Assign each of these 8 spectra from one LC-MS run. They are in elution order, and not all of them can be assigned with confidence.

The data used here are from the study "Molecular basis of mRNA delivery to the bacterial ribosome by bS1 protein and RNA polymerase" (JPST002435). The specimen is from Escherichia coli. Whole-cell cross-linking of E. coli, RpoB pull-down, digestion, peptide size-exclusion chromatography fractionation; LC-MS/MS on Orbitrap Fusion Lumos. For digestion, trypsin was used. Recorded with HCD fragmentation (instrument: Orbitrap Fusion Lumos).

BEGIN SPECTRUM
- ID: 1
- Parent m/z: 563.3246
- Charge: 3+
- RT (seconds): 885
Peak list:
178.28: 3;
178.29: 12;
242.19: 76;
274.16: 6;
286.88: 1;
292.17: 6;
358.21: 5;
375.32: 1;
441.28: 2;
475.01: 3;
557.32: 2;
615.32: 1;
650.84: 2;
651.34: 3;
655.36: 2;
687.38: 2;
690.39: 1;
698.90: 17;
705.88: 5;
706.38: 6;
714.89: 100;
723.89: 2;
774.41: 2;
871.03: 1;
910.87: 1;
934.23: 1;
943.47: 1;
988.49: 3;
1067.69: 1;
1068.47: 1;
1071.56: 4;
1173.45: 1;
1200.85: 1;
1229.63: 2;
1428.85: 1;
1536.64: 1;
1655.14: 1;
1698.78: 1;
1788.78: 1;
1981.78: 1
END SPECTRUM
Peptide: unknown
Observed mass: 1686.952 Da

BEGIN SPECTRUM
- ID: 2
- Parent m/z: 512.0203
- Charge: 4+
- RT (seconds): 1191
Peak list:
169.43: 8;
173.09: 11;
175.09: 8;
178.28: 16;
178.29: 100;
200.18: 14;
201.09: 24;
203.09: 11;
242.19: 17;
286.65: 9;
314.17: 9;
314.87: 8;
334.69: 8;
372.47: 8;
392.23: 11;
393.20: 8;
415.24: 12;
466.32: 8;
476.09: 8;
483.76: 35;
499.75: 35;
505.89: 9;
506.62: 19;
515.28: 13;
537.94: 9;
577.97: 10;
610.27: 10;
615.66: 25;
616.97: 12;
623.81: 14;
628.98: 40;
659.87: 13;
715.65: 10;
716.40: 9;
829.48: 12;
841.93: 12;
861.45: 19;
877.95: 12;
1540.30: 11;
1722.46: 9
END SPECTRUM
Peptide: no reliable match
Observed mass: 2044.052 Da

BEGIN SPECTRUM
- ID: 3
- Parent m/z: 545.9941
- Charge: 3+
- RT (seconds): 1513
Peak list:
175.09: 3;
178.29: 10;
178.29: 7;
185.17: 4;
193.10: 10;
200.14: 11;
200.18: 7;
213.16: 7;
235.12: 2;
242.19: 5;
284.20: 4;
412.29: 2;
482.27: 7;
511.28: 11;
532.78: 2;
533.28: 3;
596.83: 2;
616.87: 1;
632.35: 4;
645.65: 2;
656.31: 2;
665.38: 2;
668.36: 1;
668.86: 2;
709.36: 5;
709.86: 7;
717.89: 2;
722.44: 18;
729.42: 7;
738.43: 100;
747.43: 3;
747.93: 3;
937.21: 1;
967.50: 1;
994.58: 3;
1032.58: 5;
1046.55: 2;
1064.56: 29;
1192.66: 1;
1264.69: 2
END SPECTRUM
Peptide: unassigned
Observed mass: 1634.960 Da

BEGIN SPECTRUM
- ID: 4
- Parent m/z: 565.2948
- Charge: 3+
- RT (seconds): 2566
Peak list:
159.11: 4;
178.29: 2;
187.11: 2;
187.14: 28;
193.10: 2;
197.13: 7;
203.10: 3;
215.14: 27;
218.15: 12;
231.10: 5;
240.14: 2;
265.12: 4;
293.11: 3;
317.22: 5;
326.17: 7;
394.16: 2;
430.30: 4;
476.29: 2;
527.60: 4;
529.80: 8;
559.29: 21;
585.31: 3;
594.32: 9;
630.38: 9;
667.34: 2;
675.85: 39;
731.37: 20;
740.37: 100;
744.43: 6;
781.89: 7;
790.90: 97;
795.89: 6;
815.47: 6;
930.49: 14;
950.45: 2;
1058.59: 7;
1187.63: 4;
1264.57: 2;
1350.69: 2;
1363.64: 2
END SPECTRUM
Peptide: no peptide assigned
Observed mass: 1692.863 Da

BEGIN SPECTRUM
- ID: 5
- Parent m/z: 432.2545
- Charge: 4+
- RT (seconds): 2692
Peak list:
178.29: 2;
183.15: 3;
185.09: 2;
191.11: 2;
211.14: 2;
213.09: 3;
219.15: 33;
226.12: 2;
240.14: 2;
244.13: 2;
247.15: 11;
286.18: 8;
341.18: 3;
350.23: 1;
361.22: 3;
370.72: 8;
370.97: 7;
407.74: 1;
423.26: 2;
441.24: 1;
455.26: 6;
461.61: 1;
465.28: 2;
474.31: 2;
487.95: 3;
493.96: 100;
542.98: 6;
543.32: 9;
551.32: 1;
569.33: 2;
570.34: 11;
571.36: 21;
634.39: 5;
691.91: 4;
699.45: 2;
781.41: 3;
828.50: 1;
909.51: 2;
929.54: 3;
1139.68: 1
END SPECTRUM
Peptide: no peptide assigned
Observed mass: 1724.989 Da

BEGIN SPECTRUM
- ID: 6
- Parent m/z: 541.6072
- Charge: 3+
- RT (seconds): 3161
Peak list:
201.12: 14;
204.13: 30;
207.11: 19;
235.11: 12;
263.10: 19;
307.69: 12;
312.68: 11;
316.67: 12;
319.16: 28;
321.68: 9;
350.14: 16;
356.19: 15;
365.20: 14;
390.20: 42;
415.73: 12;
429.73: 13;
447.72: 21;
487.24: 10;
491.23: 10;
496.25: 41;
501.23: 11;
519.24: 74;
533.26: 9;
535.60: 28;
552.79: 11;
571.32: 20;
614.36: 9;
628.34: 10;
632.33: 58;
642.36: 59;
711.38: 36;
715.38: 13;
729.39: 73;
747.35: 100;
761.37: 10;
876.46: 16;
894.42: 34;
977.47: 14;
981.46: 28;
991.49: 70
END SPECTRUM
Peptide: no reliable match
Observed mass: 1621.800 Da

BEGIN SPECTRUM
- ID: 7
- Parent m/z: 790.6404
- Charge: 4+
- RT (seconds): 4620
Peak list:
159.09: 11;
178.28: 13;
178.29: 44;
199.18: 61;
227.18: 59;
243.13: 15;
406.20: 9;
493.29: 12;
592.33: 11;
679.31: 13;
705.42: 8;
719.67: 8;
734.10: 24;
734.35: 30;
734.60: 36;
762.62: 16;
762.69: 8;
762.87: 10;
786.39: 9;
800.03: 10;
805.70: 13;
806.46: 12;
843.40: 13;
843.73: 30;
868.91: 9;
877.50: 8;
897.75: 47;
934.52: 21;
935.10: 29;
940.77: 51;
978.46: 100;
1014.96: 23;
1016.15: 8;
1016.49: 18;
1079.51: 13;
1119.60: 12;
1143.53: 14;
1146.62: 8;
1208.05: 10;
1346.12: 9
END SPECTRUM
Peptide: unassigned
Observed mass: 3158.532 Da

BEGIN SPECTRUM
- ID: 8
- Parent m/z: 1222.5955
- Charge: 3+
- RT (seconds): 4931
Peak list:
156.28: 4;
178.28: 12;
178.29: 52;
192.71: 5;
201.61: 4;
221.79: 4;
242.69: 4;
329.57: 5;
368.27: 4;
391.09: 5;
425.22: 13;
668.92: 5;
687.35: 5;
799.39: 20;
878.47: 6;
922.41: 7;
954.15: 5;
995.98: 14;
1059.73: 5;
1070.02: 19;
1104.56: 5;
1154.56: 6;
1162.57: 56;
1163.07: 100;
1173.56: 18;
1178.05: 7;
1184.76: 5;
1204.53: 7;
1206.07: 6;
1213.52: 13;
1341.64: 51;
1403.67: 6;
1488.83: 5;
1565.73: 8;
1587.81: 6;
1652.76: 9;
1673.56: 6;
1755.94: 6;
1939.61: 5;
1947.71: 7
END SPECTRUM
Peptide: no reliable match
Observed mass: 3664.765 Da